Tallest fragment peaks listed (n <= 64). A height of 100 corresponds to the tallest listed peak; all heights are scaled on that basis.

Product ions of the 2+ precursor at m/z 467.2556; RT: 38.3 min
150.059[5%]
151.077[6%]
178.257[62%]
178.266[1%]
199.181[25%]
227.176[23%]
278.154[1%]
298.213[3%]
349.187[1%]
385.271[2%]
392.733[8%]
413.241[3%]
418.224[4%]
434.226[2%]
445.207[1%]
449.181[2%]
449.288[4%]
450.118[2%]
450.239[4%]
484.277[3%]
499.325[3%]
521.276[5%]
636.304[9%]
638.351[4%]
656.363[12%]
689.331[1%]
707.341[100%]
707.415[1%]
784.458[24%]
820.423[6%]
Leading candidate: ILADATAKM (prob. 99%)
Formula: C40H72N10O13S
Precursor mass error: -3.7 ppm
Share of listed intensity explained: 72%
Backbone bonds with an ion: 8 of 8
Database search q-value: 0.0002
Protein: Talin-1 (TLN1, Q9Y490)
Residues: 862-870
Neutral mass: 932.497 Da
Marked peaks:
y7	707.341
a2	199.181
b8	784.458
b2	227.176
b7	656.363
y6	636.304
b8^2+	392.733
y8	820.423
y5	521.276
y1	150.059
y4	450.239
b7-H2O	638.351
b3	298.213
b4	413.241
b5	484.277
y3	349.187
y2	278.154
y7-H2O	689.331

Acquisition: Origin (species): Homo sapiens. The sample: material: brain tumor tissue; clinical group: medulloblastoma; extract: HLA class I immunoprecipitation (W6/32). There was no protease digestion in this experiment. Mass spectrometer Orbitrap Fusion Lumos, fragmentation CID.